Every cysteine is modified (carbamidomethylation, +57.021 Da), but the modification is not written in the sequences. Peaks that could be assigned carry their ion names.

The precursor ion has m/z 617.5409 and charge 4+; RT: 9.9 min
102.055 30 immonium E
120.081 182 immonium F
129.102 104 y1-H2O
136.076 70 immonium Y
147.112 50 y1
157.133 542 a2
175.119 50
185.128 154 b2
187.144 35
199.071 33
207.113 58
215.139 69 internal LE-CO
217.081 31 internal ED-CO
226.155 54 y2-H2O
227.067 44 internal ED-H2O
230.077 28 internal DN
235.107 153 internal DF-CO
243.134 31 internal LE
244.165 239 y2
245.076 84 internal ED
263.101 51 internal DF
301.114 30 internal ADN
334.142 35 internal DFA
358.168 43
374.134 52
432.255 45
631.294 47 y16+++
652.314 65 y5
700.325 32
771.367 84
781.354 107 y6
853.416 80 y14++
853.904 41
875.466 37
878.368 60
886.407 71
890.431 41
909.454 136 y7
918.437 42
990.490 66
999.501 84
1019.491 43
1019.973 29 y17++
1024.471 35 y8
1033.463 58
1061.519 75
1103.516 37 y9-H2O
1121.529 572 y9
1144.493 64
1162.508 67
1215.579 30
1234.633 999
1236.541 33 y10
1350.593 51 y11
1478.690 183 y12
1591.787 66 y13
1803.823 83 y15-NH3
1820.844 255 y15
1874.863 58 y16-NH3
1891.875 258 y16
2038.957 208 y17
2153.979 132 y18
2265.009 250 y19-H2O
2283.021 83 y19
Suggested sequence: ALEDFADNIKNDPDKEYNMPK (99%)
Modified residues: none | Monoisotopic mass: 2466.1373 Da | Mass error: -1.1 ppm | Bond coverage: 17 of 20 | Neutral mass: 2466.134 Da | Order taken from the database: A1-L2, Y17-M19

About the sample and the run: Digest: trypsin. The mass spectrometer was Orbitrap Fusion Lumos.